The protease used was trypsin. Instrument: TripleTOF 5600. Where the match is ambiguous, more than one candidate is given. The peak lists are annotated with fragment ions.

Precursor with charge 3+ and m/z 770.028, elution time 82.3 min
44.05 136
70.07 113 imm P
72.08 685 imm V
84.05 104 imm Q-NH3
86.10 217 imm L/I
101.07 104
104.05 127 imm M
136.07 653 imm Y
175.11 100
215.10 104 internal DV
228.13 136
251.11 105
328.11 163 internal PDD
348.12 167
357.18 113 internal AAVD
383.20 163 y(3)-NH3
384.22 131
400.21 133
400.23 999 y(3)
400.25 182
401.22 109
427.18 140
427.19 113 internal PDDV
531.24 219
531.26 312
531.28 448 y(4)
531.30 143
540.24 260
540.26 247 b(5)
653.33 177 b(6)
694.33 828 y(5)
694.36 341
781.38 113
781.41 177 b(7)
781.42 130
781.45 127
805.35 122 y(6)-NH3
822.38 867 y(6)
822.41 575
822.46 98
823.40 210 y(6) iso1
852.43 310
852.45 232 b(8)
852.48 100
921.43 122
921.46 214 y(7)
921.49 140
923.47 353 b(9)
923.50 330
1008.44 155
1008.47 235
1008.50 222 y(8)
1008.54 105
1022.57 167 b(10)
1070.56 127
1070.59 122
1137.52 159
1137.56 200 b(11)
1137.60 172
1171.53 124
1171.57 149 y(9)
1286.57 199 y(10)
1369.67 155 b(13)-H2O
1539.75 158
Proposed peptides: {"LPDDVLQAAVDYSVQYMPQR": "high, 99%"}
Molecular formula: C102H158N26O33S; Monoisotopic mass: 2307.1205 Da; Intensity explained: 58%; Protein's organism: Limosilactobacillus reuteri; Neutral mass: 2307.062 Da